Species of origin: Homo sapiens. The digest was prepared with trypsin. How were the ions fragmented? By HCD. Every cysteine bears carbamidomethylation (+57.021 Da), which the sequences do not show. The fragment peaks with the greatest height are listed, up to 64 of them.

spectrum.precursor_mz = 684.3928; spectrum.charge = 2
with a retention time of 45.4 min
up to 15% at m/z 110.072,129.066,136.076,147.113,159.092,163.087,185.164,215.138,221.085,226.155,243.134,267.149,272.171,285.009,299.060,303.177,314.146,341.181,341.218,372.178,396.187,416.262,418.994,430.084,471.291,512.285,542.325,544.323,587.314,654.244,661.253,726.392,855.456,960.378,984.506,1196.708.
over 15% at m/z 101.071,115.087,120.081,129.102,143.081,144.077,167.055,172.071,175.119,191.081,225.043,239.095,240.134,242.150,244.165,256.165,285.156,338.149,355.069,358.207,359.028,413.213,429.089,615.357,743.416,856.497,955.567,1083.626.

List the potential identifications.
[Carbamyl]-QIQVLQAQLQR (0.99)

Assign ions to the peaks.
m/z 172.071: b1
m/z 856.497: y7
m/z 955.567: y8
m/z 285.156: b2
m/z 743.416: y6
m/z 175.119: y1
m/z 615.357: y5
m/z 1083.626: y9
m/z 101.071: imm(Q)
m/z 144.077: a1
m/z 413.213: b3
m/z 396.187: b3-NH3
m/z 341.218: int IQV
m/z 1196.708: y10
m/z 544.323: y4
m/z 416.262: y3
m/z 512.285: b4
m/z 303.177: y2
m/z 726.392: y6-NH3